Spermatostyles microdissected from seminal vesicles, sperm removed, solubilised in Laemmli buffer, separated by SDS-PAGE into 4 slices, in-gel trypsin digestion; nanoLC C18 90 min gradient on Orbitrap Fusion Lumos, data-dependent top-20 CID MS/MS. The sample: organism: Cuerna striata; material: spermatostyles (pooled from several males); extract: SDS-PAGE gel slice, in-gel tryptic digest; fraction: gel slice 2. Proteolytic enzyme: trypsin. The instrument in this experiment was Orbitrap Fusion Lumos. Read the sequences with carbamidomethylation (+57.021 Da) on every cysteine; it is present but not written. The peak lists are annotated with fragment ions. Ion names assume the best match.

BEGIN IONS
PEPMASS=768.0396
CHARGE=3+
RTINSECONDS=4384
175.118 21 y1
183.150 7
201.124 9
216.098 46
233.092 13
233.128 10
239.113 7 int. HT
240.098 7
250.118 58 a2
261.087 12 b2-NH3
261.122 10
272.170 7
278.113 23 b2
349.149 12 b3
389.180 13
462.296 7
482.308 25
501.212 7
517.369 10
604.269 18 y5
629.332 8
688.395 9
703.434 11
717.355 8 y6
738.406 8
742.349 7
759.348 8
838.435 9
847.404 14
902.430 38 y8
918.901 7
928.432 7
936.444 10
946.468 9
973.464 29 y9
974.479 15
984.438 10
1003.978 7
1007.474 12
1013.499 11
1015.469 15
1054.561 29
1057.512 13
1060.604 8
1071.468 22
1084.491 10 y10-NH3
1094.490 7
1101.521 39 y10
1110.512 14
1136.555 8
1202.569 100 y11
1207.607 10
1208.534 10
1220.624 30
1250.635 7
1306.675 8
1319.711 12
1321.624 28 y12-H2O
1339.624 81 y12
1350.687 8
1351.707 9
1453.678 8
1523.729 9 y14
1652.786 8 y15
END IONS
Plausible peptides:
- NYASTIEALHTQAGQLGEQDR [near certain]
Modified residues: none; Calculated monoisotopic mass: 2301.0986 Da; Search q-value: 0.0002; Protein match: Spectrin beta chain (g.37939, A0A1B6FPW7)